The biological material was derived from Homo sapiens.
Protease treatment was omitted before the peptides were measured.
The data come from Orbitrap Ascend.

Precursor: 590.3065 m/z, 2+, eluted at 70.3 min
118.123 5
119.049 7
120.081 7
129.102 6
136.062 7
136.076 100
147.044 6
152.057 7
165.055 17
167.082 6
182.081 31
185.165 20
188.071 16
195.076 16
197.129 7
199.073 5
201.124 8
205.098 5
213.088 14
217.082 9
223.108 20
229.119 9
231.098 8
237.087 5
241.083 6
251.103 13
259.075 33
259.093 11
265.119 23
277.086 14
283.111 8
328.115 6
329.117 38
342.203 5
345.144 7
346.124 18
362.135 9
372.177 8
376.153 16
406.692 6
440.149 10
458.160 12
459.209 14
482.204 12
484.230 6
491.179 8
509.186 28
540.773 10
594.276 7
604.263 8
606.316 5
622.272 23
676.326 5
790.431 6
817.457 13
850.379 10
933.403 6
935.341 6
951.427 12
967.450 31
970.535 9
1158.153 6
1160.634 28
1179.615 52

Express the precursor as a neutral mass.
It is 1178.598 Da, since (m/z − 1.00728) × 2 gives that value.

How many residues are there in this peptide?
Length: 9 residues.

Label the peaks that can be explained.
182.081 [y1+ +Y], 345.144 [y2+ +Y], 482.204 [y3+ +H], 967.450 [y7+], 484.230 [y7++], 540.773 [y8++ +L], 817.457 [b7-H2O+], 185.165 [a2+], 136.076 [imm. Y]

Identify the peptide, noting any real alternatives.
VLDELKHYY
ID confidence: 0.98
Likely co-fragmented peptide: YSEEIVEM[Oxidation]Y (2+), giving 251.103 [b2+], 329.117 [y2+], 458.160 [y3+], 509.186 [b4+], 622.272 [b5+], 850.379 [b7+]